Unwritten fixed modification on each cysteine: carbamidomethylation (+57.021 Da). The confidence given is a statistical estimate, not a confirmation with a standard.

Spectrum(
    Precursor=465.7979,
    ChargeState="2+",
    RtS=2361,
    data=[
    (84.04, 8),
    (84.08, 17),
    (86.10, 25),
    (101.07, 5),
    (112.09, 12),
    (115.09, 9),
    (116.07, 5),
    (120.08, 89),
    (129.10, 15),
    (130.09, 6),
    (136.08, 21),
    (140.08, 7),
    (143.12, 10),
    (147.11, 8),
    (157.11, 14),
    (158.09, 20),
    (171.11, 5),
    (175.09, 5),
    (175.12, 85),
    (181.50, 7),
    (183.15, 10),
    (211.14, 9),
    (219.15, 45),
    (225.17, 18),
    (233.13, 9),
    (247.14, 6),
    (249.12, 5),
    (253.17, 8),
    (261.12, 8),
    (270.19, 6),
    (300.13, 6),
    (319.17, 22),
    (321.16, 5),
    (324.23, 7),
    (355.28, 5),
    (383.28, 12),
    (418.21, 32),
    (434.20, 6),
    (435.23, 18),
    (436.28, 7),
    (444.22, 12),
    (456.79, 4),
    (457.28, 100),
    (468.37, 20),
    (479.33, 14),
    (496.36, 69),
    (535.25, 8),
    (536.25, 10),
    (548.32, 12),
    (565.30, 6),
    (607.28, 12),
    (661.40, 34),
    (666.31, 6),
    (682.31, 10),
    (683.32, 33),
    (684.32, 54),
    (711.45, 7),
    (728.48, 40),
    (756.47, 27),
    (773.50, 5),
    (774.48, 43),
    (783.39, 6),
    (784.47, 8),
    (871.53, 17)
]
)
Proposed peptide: RLLLPYR
Reliability: near certain, 99%
Elemental formula: C44H75N13O9
Monoisotopic mass: 929.5811 Da
Precursor mass error: +0.2 ppm
Intensity explained: 57%
Cleavages seen: 5 of 6
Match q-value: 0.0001
Observed mass: 929.581 Da
Order not shown by the fragments: P5-Y6
What each peak is: 86.10 imm. L/I; 112.09 imm. R-NH3; 136.08 imm. Y; 157.11 y1-H2O; 158.09 y1-NH3; 175.12 y1; 183.15 int LP-CO; 211.14 int LP; 233.13 int PY-CO; 253.17 b2-NH3; 261.12 int PY; 270.19 b2; 321.16 y2-NH3; 324.23 int LLP; 355.28 a3; 383.28 b3; 418.21 y3-NH3; 435.23 y3; 456.79 p-H2O 2+; 457.28 p-NH3 2+; 468.37 a4; 479.33 b4-NH3; 496.36 b4; 548.32 y4; 661.40 y5; 728.48 a6; 756.47 b6; 774.48 y6
Likely also present: FVFTDGSR [z=2] - 247.14 b2; 319.17 y3; 434.20 y4; 535.25 y5; 682.31 y6

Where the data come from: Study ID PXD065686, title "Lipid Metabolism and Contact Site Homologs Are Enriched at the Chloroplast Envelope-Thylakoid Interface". The material is from Lathyrus oleraceus. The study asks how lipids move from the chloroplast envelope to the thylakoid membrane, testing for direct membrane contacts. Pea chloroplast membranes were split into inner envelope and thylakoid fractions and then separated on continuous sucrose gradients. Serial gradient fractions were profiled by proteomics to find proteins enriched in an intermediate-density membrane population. Proteins were subjected to digestion with trypsin. Measured on Orbitrap Eclipse.